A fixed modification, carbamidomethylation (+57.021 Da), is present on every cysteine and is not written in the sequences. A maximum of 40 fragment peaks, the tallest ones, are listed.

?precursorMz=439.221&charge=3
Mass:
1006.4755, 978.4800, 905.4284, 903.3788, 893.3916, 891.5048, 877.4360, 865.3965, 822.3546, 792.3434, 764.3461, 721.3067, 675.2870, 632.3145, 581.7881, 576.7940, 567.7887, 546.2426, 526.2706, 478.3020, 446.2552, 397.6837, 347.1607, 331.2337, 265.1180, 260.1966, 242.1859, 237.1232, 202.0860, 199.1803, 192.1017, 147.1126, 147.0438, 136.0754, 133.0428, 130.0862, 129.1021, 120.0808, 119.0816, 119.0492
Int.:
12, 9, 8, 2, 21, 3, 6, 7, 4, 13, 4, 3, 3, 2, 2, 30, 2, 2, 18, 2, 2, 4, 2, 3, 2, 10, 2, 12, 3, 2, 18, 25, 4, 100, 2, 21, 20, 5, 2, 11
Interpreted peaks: 147.1126 = y1 +K | 260.1966 = y2 +L | 331.2337 = y3 +A | 478.3020 = y4 +F | 891.5048 = y7 +QRE | 446.2552 = y7 2+ | 526.2706 = y8 2+ +C | 576.7940 = y9 2+ +T | 265.1180 = b2 +YT | 129.1021 = y1-H2O | 130.0862 = y1-NH3 | 242.1859 = y2-H2O | 567.7887 = y9-H2O 2+ | 237.1232 = a2 | 546.2426 = int TCQR | 120.0808 = imm F | 133.0428 = imm C(cam) | 136.0754 = imm Y
Likeliest peptide: YTCQREFALK 0.99
PTMs: only the fixed ones; Elemental formula: C58H90N16O17S; Calculated monoisotopic mass: 1314.6391 Da; Cleavages seen: 7 of 9; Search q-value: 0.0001; Protein match: Citrate synthase, mitochondrial (CS, O75390); Residues: 357-366

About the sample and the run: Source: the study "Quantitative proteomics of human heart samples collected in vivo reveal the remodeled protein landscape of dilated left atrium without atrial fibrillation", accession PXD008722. Species: Homo sapiens. Sample conditions: material: right atrium biopsy; clinical group: mitral valve regurgitation; fraction: 12. Cleaved with trypsin. Spectra were acquired by HCD fragmentation; the instrument was Q Exactive.